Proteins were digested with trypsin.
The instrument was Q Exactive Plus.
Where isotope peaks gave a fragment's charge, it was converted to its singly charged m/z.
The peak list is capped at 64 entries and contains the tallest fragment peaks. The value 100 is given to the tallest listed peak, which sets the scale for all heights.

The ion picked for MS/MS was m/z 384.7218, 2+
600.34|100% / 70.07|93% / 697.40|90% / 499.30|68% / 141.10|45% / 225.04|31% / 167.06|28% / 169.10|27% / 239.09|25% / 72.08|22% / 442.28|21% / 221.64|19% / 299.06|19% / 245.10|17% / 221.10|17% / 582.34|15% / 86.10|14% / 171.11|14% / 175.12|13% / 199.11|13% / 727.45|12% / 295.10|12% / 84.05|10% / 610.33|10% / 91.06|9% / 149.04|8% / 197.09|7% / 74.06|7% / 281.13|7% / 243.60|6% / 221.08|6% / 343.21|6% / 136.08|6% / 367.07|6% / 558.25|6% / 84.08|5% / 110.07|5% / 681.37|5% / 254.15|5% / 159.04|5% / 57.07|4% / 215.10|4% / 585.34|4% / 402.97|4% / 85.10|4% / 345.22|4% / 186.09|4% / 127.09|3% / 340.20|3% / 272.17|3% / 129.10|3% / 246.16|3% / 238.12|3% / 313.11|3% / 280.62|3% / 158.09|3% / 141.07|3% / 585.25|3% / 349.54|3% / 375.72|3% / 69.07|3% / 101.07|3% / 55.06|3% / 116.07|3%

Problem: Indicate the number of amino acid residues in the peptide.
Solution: 8 residues in total.

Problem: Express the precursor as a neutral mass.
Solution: The m/z less the proton mass (1.00728), all multiplied by 2, is 767.429 Da.

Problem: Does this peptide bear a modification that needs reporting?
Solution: No.

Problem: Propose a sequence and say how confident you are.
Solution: APTGPVAR
ID confidence: very high
Also possible: none found

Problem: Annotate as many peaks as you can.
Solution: 175.12: y1; 246.16: y2; 345.22: y3; 442.28: y4; 221.64: y4 2+; 499.30: y5; 600.34: y6; 697.40: y7; 169.10: b2; 158.09: y1-NH3; 582.34: y6-H2O; 340.20: y7-H2O 2+; 141.10: a2; 375.72: prec-H2O 2+; 171.11: int VA; 199.11: int PT; 254.15: int GPV; 70.07: imm. P; 72.08: imm. V; 74.06: imm. T

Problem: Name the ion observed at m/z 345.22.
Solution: At m/z 345.22 the ion is y3, which denotes the last 3 residues (VAR), charge 1+.

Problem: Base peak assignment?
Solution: Assignment for m/z 600.34: y6, i.e. the last 6 residues (TGPVAR), charge 1+.

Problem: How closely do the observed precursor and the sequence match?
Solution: +0.1 ppm, based on a calculated m/z of 384.7218.